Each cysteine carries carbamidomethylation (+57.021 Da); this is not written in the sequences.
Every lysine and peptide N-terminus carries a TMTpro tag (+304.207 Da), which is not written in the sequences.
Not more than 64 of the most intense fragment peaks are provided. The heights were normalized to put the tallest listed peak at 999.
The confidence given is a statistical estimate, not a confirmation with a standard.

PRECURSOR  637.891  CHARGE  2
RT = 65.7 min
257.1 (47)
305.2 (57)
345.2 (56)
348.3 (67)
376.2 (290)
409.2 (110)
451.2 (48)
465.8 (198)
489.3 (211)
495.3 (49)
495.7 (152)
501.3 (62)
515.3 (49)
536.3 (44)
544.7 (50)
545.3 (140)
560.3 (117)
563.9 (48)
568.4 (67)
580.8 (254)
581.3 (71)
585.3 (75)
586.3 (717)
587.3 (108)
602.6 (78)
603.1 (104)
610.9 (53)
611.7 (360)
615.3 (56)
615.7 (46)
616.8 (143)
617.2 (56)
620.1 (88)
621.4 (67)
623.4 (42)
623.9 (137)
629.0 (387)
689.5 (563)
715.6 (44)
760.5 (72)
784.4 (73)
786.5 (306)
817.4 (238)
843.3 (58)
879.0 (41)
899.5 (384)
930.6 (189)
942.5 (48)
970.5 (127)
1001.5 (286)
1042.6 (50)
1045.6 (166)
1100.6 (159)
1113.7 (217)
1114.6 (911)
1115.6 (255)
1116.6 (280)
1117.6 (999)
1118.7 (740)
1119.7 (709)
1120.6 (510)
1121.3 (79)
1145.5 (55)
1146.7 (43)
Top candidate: ALAEAGLAVR 99%
Matched intensity: 35%
Protein match: tRNA-specific adenosine deaminase (tadA, A0A291QBU6)
Taxon: Streptomyces formicae
Precursor neutral mass: 1273.767 Da
Residues whose order the peaks leave open: none
Ions assigned: 257.1 is y(2)-NH3, 345.2 is y(3), 348.3 is a(1), 376.2 is b(1), 489.3 is b(2), 515.3 is y(5), 560.3 is b(3), 568.4 is y(6)-H2O, 586.3 is y(6), 587.3 is y(6) 13C, 629.0 is prec-H2O^2, 689.5 is b(4), 760.5 is b(5), 786.5 is y(8), 817.4 is b(6), 899.5 is y(9), 930.6 is b(7), 1001.5 is b(8), 1100.6 is b(9)

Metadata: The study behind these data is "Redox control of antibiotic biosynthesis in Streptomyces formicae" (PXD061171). Derived from Streptomyces formicae. Sample conditions: material: whole-cell biomass; medium: SFM agar; time: 5 days growth. enzyme=trypsin. Run on Orbitrap Eclipse, fragmented with CID. Fragment m/z values are accurate only to about 0.5.